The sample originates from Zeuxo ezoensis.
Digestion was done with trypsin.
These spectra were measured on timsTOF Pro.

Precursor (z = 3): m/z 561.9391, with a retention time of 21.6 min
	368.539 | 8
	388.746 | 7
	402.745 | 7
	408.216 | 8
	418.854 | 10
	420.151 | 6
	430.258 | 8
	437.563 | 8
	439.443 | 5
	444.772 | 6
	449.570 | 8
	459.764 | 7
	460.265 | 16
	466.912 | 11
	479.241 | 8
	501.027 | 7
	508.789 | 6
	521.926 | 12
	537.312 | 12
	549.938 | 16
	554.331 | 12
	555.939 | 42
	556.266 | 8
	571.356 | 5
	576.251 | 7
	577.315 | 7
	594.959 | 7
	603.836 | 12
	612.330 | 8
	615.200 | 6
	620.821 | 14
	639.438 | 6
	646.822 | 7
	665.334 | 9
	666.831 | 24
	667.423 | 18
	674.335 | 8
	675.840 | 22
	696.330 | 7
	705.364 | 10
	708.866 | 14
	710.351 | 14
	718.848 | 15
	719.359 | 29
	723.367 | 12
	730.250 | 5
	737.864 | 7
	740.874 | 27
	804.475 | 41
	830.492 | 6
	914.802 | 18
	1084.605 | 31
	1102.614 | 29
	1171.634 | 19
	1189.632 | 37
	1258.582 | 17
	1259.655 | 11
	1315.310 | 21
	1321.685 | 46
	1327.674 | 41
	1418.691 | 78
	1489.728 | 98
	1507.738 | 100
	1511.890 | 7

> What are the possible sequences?
RVLGQLHGGPSSC[+57.0215]SATG
Estimated probability: 98%
Other candidates: none close

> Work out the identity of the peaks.
554.331 = b5, 667.423 = b6, 804.475 = b7, 402.745 = b7^2, 459.764 = b9^2, 1102.614 = b11, 1189.632 = b12, 718.848 = b14^2, 1507.738 = b15, 537.312 = b5-NH3, 1084.605 = b11-H2O, 1171.634 = b12-H2O, 666.831 = b13-NH3^2, 1418.691 = b14-H2O, 710.351 = b14-NH3^2, 1489.728 = b15-H2O, 555.939 = prec-H2O^3, 556.266 = prec-NH3^3, 420.151 = int. C[+57.0215]SAT

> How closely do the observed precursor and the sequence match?
-12.1 ppm, based on a calculated m/z of 561.9459.

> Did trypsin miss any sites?
Missed cleavage count: 1; located after R1.

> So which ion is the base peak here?
The ion b15 accounts for m/z 1507.738: the first 15 residues (RVLGQLHGGPSSCSA), charge 1+.

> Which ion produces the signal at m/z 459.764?
The peak at m/z 459.764 belongs to b9^2, i.e. the first 9 residues (RVLGQLHGG), charge 2+.